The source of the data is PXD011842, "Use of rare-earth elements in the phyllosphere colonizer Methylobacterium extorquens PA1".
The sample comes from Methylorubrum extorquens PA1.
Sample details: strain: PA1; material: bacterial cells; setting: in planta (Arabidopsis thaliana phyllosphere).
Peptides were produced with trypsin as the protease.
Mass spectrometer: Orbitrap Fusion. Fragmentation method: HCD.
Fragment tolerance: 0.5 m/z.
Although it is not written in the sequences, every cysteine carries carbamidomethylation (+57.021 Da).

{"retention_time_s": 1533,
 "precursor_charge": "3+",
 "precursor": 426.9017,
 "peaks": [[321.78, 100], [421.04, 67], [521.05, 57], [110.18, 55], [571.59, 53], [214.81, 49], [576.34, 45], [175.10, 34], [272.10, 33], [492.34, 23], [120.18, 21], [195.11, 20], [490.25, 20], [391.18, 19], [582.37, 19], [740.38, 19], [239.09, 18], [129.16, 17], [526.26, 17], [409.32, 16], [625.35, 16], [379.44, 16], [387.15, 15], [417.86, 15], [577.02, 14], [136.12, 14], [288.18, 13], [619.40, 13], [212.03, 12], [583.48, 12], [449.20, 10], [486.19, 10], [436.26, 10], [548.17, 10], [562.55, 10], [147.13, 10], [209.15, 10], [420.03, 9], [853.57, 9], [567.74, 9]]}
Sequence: HTGLIDVDRPR
Match probability: 99%
Next best: none
Mods: none | Formula: C54H91N19O17 | Calculated monoisotopic mass: 1277.6840 Da | Matched intensity: 62% | Bond coverage: 8 of 10 | Observed mass: 1277.683 Da | Stretches of unproven order: V7-R9
Ions assigned:
imm(H) 110.18
b2^2 120.18
y1 175.10
y3^2 or y5^3 214.81
b2 239.09
y2 272.10
y5^2 321.78
y6^2 379.44
b4-18 391.18
b4 409.32
prec-18^3 421.04
y8^2 492.34
y9^2 521.05
y4-17 526.26
y10^2 571.59